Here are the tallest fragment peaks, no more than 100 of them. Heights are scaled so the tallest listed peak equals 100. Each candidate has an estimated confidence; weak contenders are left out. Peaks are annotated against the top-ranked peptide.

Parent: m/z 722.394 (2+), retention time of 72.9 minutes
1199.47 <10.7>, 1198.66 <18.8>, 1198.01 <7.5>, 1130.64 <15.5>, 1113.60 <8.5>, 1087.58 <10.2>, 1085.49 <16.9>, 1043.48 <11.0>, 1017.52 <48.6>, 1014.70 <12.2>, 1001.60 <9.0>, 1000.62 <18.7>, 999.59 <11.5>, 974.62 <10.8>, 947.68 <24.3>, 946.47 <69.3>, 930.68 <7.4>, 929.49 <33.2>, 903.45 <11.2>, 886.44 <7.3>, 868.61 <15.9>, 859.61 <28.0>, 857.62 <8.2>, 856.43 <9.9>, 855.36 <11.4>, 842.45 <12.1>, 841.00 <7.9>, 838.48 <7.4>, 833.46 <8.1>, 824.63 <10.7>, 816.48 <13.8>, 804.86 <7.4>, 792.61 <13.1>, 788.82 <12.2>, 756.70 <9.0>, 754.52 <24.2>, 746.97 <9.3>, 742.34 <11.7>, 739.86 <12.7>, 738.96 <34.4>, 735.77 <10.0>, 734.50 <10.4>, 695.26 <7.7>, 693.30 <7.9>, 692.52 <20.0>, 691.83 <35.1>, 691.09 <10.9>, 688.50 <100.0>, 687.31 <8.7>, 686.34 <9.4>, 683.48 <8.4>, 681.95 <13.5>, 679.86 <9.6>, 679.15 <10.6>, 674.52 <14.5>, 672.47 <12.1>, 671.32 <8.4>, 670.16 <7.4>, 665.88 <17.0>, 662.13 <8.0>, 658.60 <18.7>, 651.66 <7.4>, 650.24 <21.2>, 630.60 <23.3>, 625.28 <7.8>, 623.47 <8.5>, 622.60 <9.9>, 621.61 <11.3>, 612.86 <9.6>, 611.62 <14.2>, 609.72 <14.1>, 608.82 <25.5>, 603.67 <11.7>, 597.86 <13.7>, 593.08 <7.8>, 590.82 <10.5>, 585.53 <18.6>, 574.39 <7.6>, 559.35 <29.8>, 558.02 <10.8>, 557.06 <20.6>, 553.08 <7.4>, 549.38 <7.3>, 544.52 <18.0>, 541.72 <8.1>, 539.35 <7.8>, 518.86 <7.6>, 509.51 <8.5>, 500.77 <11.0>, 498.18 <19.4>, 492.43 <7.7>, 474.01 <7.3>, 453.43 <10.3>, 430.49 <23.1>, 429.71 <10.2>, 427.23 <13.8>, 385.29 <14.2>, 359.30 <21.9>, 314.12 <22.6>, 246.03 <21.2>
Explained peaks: 246.03 -> y2, 314.12 -> b3, 359.30 -> y3, 427.23 -> b4, 430.49 -> y4 or y7^2, 474.01 -> y8^2, 498.18 -> b5, 509.51 -> y9^2, 559.35 -> y5, 585.53 -> b6, 630.60 -> y11^2, 688.50 -> y6, 859.61 -> y7, 929.49 -> y8-NH3, 930.68 -> y8-NH3 iso1, 946.47 -> y8, 1014.70 -> b9, 1017.52 -> y9, 1085.49 -> b10, 1130.64 -> y10, 1198.66 -> b11, 1199.47 -> b11 iso1
Peptide: LAELASK[Carbamyl]EEAIAR
Conf.: 90%
Chemical formula: C61H106N18O22; Calculated mass: 1442.7729 Da; Share of listed intensity explained: 38%; Cleavages seen: 10 of 12; Observed mass: 1442.773 Da; Order taken from the database: L1-A2, A12-R13

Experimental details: The study covers Triticum aestivum and [Pennisetum] glaucum subsp. monodii. Sample details: extract: total protein, SDS-PAGE pre-fractionated, in-gel tryptic digest. Digestion of the proteins employed trypsin. The measurements used LTQ Orbitrap Elite as the mass spectrometer and CID for fragmentation. Fragments were measured at unit resolution, so match them within 0.5 m/z.